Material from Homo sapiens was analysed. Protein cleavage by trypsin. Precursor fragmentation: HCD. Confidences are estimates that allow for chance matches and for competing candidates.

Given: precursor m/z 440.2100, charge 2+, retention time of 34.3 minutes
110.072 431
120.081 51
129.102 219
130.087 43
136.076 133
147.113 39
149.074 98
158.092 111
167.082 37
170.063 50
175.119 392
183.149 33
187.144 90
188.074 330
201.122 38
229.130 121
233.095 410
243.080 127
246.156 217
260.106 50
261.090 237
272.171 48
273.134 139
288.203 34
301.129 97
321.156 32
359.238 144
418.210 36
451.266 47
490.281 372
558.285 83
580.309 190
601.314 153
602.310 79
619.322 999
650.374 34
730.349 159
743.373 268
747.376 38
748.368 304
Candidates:
1. MQ[Deamidated]EMIAR, probability 0.45
2. MQEMIAR with an M+1 precursor, probability 0.45
From protein: Septin-2 (SEPTIN2, Q15019); Precursor neutral mass: 878.405 Da
Annotation, assuming the first: 158.092 = y1-17 | 175.119 = y1 | 229.130 = y2-17 | 233.095 = a2 | 243.080 = b2-18 | 246.156 = y2 | 261.090 = b2 | 359.238 = y3 | 490.281 = y4 | 601.314 = y5-18 | 619.322 = y5 | 730.349 = y6-18 | 748.368 = y6